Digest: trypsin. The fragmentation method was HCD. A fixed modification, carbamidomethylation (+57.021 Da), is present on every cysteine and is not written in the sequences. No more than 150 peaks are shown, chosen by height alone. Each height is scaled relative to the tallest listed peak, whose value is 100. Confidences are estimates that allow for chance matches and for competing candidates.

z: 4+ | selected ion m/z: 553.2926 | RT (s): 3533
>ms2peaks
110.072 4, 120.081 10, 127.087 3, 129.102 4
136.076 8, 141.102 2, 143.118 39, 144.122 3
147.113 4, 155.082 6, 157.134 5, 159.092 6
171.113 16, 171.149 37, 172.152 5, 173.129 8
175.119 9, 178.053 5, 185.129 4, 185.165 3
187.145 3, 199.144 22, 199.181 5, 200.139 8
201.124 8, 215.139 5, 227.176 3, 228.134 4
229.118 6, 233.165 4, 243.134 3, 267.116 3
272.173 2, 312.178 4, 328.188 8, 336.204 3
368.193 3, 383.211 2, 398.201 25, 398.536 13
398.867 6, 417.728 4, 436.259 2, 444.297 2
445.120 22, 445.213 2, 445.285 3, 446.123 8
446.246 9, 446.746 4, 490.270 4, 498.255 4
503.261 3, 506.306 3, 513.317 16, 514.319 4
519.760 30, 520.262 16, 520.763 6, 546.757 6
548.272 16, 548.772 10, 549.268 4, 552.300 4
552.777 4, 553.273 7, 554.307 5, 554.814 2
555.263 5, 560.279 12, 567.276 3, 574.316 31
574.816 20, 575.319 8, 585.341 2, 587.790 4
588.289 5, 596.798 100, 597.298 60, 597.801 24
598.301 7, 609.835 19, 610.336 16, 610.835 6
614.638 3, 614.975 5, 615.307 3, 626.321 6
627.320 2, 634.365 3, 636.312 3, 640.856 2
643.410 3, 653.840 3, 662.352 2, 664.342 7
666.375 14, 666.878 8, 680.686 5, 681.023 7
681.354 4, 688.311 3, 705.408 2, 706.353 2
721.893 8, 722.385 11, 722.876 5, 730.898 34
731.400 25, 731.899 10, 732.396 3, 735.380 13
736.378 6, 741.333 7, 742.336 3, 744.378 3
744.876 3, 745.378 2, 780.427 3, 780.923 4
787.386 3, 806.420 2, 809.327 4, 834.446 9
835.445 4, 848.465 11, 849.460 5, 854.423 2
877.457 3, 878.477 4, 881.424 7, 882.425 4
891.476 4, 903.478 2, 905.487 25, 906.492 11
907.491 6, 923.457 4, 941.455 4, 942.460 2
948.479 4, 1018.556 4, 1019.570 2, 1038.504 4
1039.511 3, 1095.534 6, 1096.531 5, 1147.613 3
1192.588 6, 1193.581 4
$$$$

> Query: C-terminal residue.
R = arginine.

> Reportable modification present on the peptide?
Modifications to report: none.

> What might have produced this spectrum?
#1 AVVVHQAEALPGPSLDQWHR 0.99

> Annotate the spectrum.
mz,ion
110.072,H immonium
127.087,internal-PG-CO
143.118,a2+
144.122,a2+ iso1
155.082,internal-PG
157.134,internal-AL-CO
159.092,W immonium
171.113,b2+
171.149,internal-VV-CO
172.152,internal-VV-CO iso1
173.129,internal-SL-CO
175.119,y1+
185.129,internal-AL
199.144,internal-VV
201.124,internal-SL
229.118,internal-LD
312.178,y2+
336.204,internal-VVH
398.201,y10+++
398.536,y10+++ iso1
398.867,y10+++ iso2
417.728,b8++
498.255,y3+
506.306,b5+
519.760,y8++
520.262,y8++ iso1
520.763,y8++ iso2
548.272,y9++
548.772,y9++ iso1
549.268,y9++ iso2
567.276,internal-PGPSLD
587.790,y10-H2O++
588.289,y10-NH3++
596.798,y10++
597.298,y10++ iso1
597.801,y10++ iso2
598.301,y10++ iso3
614.638,y16+++
614.975,y16+++ iso1
615.307,y16+++ iso2
626.321,y4+
627.320,y4+ iso1
634.365,b6+
680.686,y18+++
681.023,y18+++ iso1
681.354,y18+++ iso2
705.408,b7+
744.378,y13-H2O++
744.876,y13-H2O++ iso1
745.378,y13-H2O++ iso2
834.446,b8+
835.445,b8+ iso1
854.423,y6+
905.487,b9+
906.492,b9+ iso1
907.491,b9+ iso2
923.457,y7-H2O+
941.455,y7+
942.460,y7+ iso1
1038.504,y8+
1039.511,y8+ iso1
1095.534,y9+
1096.531,y9+ iso1
1192.588,y10+
1193.581,y10+ iso1